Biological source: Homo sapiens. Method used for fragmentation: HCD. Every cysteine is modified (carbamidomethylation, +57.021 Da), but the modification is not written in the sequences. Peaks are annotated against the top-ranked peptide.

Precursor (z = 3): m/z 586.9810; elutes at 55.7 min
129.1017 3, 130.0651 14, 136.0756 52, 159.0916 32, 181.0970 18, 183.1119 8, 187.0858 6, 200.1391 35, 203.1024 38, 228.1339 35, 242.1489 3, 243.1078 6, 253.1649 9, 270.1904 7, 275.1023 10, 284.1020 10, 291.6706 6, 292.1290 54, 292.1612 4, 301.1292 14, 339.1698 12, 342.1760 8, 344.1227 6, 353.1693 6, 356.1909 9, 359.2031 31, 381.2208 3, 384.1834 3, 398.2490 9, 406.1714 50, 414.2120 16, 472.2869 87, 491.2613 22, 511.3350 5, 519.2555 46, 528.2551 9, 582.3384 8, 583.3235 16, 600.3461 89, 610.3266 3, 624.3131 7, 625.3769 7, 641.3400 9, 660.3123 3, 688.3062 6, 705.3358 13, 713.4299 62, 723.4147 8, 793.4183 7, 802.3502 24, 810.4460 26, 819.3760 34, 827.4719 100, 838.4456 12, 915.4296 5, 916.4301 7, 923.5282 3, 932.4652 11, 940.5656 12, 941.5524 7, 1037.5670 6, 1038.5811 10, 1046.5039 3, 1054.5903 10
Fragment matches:
y7	827.4719
y5	600.3461
y4	472.2869
y6	713.4299
b2	292.1290
immonium Y	136.0756
b3	406.1714
b4	519.2555
y2	203.1024
y4-NH3++	228.1339
b6	819.3760
immonium W	159.0916
y3	359.2031
y7-NH3	810.4460
b6-NH3	802.3502
a4	491.2613
y5-NH3	583.3235
NIW internal	414.2120
WN internal	301.1292
b5	705.3358
b7	932.4652
y9	1054.5903
b2-NH3	275.1023
QNI internal	356.1909
QLR internal	398.2490
NIWN internal	528.2551
y3-NH3	342.1760
y5-H2O	582.3384
LR internal	270.1904
b5-NH3	688.3062
QN internal	243.1078
y9-NH3	1037.5670
y5-H2O++	291.6706
LQLR internal	511.3350
b7-NH3	915.4296
y5-NH3++	292.1612
y8-NH3	923.5282
LQ internal	242.1489
b8	1046.5039
Candidate: YQNIWNINLQLRPS
Match probability: 0.99
Next best: n/a
Mods: none; Monoisotopic mass: 1757.9213 Da; Share of listed intensity explained: 81%; Protein: Glutathione S-transferase kappa 1 (GSTK1, Q9Y2Q3); Location: 29-42; Measured neutral mass: 1757.921 Da; Residues the ladder does not order: Y1-Q2, P13-S14